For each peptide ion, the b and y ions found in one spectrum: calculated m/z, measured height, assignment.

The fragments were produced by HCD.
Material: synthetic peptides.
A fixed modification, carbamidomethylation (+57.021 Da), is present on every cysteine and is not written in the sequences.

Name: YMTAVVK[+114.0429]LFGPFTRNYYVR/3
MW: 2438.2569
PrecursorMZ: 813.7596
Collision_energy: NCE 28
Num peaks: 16
175.119 7 y1
295.111 20 b2
396.159 10 b3
467.196 6 b4
566.264 6 b5
600.314 3 y4
608.317 5 y9 2+
636.828 23 y10 2+
710.362 21 y11 2+
766.904 23 y12 2+
887.973 49 y13 2+
937.507 87 y14 2+
987.041 42 y15 2+
1022.560 37 y16 2+
1073.084 100 y17 2+
1138.604 11 y18 2+

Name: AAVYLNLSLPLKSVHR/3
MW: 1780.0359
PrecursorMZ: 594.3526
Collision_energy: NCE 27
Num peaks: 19
143.081 13 b2
175.119 4 y1
242.150 21 b3
405.213 6 b4
418.759 7 y7 2+
475.301 5 y8 2+
498.278 4 y4
518.297 3 b5
518.817 10 y9 2+
575.359 12 y10 2+
626.373 2 y5
632.380 50 y11 2+
688.922 70 y12 2+
770.454 100 y13 2+
819.988 31 y14 2+
836.510 19 y7
855.507 3 y15 2+
949.594 3 y8
1036.626 5 y9

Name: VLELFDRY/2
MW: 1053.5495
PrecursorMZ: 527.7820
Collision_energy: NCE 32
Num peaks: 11
182.081 15 y1
213.160 32 b2
300.642 3 y4 2+
338.182 11 y2
342.202 10 b3
453.209 9 y3
600.278 33 y4
713.362 43 y5
842.404 100 y6
873.483 3 b7
955.488 22 y7

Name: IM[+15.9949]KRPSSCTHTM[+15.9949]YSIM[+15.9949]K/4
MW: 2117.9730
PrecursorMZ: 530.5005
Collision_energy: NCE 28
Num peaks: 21
147.113 16 y1
261.127 11 b2
294.148 11 y2
439.213 5 b11 3+
453.209 11 y7 2+
488.225 5 b12 3+
521.738 16 y8 2+
525.560 5 y13 3+
542.579 11 b13 3+
571.590 21 b14 3+
572.262 5 y9 2+
607.792 11 b10 2+
620.292 100 y15 3+
657.328 11 y5
658.316 5 b11 2+
669.304 68 y16 3+
787.836 11 y13 2+
804.363 5 y6
856.881 16 b14 2+
905.411 11 y7
913.423 11 b15 2+